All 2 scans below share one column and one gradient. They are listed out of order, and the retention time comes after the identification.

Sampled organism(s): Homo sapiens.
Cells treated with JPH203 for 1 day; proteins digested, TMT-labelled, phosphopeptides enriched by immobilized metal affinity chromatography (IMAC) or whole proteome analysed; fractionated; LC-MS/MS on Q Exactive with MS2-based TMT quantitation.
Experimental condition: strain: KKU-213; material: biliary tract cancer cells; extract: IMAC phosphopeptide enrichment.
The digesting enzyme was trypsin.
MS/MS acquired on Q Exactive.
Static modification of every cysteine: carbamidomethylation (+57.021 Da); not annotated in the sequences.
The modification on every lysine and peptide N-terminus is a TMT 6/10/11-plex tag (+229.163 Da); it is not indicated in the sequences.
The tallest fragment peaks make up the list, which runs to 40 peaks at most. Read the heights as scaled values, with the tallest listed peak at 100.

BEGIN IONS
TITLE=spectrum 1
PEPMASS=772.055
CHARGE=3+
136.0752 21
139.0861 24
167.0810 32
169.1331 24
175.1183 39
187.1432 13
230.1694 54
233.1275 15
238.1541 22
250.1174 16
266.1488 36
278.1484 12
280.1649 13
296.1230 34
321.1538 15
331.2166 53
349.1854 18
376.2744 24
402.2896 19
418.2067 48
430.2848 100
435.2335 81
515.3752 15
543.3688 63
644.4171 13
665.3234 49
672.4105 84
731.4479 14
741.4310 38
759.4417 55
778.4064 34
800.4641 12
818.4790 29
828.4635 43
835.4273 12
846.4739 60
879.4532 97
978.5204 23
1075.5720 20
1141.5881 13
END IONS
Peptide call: TVIESSPES[Phospho]PVTITEPYR
Match probability: 98%
Alternatives: -
Fragment ions: [(136.08, "immonium Y"), (175.12, "y1"), (230.17, "tag ion"), (321.15, "y2-NH3"), (331.22, "b1"), (402.29, "a2"), (418.21, "y3-NH3"), (430.28, "b2"), (435.23, "y3"), (515.38, "a3"), (543.37, "b3"), (644.42, "a4"), (665.32, "y5"), (672.41, "b4"), (731.45, "a5"), (741.43, "b5-H2O"), (759.44, "b5"), (778.41, "y6"), (818.48, "a6"), (828.46, "b6-H2O"), (846.47, "b6"), (879.45, "y7"), (978.52, "y8"), (1075.57, "y9"), (1141.59, "b9-H3PO4")]
RT (min): 71.6

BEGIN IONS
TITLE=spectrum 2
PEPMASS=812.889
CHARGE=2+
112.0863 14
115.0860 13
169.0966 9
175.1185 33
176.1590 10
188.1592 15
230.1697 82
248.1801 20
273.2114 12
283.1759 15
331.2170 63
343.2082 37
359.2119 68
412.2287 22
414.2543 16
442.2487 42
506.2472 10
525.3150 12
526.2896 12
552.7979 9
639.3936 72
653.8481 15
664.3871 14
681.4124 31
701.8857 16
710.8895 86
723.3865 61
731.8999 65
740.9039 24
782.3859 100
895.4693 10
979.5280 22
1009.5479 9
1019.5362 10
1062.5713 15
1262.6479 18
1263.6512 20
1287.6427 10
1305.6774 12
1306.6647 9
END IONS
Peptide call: EM[Oxidation]PQDLRS[Phospho]PAR
Match probability: 99%
Alternatives: -
Fragment ions: [(112.09, "immonium R-NH3"), (175.12, "y1"), (230.17, "tag ion"), (331.22, "a1"), (343.21, "y3"), (359.21, "b1"), (412.23, "y4-H3PO4"), (442.25, "b2-CH4SO"), (506.25, "b2"), (681.41, "y6-H3PO4"), (782.39, "b5-CH4SO"), (895.47, "b6-CH4SO")]
RT (min): 38.1